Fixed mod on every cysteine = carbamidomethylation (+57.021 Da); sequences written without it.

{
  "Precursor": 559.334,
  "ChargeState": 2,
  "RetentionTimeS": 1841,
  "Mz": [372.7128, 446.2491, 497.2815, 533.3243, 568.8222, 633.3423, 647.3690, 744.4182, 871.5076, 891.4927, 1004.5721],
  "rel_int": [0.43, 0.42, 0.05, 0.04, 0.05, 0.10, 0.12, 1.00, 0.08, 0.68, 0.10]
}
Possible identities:
  ILFPNMVKR	99%
Explained intensity: 91%
Bond coverage: 5 of 8
Measured neutral mass: 1116.653 Da
Ions assigned: 744.4182 = y6, 891.4927 = y7, 372.7128 = y6 2+, 446.2491 = y7 2+, 647.3690 = y5, 1004.5721 = y8, 533.3243 = y4

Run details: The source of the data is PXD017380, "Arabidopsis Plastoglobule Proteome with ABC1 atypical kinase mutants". Origin (species): Arabidopsis thaliana. The study asks how loss of ABC1 atypical kinases changes the protein composition of chloroplast plastoglobules and thylakoids in Arabidopsis. Wild type and null mutants abc1k1, abc1k3 and abc1k6 were grown on soil, and plastoglobule and thylakoid proteins were separated on two gels (biological replicates). Each lane was cut into gel slices and analysed by label-free LC-MS/MS. The sample: strain: Col-0; time: 2.5 weeks growth; medium: soil, 16 hour photoperiod. Enzyme: trypsin. Analysis was carried out on Q Exactive.